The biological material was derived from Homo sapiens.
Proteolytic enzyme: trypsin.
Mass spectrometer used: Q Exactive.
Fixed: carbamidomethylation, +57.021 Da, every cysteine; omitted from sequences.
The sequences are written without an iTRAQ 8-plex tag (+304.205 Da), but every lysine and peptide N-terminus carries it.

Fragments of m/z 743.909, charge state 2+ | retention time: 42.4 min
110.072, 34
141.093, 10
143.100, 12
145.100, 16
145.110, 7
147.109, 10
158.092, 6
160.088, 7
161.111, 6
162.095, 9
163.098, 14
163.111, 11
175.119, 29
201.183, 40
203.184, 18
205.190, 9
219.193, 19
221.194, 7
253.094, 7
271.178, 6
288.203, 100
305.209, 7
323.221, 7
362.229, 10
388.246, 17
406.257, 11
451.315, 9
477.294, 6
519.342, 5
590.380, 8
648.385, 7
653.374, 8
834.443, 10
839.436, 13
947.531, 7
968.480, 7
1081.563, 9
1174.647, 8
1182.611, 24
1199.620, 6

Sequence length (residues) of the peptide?
It has 10 residues.

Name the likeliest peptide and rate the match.
TLEGELHDLR
Est. probability: 99%
Not ruled out: none found

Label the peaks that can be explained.
110.07 = H immonium, 158.09 = y1-NH3, 175.12 = y1, 253.09 = internal HD, 271.18 = y2-NH3, 288.20 = y2, 406.26 = b1, 519.34 = b2, 648.39 = b3, 653.37 = y5, 834.44 = b5, 839.44 = y7, 947.53 = b6, 968.48 = y8, 1081.56 = y9, 1199.62 = b8

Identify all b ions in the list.
b1, b2, b3, b5, b6 and b8.

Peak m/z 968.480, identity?
The peak at m/z 968.480 is assigned to y8, which represents the last 8 residues (EGELHDLR), charge 1+.

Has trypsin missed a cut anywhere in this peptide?
None were missed.

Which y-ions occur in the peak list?
y1, y2, y5, y7, y8 and y9.